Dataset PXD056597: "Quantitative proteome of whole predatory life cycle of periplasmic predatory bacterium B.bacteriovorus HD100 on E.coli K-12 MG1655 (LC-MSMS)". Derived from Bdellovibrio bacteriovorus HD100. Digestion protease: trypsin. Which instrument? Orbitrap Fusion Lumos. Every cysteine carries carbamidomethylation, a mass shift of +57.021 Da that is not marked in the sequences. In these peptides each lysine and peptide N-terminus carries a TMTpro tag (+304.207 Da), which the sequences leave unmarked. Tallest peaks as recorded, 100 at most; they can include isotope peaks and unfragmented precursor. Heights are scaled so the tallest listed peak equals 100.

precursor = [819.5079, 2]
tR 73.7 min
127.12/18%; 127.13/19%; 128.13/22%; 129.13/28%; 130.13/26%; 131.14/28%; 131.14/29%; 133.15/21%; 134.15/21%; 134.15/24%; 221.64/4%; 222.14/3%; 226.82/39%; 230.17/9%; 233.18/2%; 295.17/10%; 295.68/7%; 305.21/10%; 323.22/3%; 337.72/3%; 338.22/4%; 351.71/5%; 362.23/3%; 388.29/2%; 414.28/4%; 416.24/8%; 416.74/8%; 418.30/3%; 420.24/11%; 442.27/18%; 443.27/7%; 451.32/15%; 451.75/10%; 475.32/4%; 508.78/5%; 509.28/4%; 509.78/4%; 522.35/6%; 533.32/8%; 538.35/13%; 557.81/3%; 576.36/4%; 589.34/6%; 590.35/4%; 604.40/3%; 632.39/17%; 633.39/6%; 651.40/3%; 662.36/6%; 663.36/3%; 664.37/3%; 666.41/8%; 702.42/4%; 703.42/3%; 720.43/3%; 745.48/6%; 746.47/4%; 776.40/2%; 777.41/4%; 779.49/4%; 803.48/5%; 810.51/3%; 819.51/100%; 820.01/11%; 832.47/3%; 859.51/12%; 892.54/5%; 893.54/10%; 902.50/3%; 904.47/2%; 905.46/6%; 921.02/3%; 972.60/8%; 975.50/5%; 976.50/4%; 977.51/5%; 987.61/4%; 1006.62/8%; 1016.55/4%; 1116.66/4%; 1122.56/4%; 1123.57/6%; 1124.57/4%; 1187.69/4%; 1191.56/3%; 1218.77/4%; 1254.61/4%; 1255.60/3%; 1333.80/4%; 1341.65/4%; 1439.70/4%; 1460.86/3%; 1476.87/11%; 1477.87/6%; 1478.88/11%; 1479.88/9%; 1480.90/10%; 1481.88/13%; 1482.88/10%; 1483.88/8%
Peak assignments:
* 451.32 = y1 +K
* 538.35 = y2 +S
* 666.41 = y3 +Q
* 779.49 = y4 +L
* 893.54 = y5 +N
* 1006.62 = y6 +L
* 1218.77 = y8 +LV
* 420.24 = b1 +D
* 533.32 = b2 +L
* 632.39 = b3 +V
* 745.48 = b4 +L
* 859.51 = b5 +N
* 972.60 = b6 +L
* 1187.69 = b8 +QS
* 604.40 = a3
* 819.51 = precursor^2
* 305.21 = tag ion
* 127.12 = reporter ion
* 127.13 = reporter ion
* 128.13 = reporter ion
* 129.13 = reporter ion
* 130.13 = reporter ion
* 131.14 = reporter ion
* 131.14 = reporter ion
* 133.15 = reporter ion
* 134.15 = reporter ion
* 134.15 = reporter ion
* 820.01 = precursor^2 iso1
Ranked matches: {"DLVLNLQSK": "99%"}
Elemental formula: C61[13C]14H130N14[15N]4O21
Share of listed intensity explained: 55%
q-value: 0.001
Residues whose order the peaks leave open: none
Probable co-eluting peptide: GLTGLGLAEAK (2+), giving b2 475.32, y2 522.35, b3 576.36, b4 633.39, y3 651.40, b5 746.47, y6 892.54, b8 987.61, b9 1116.66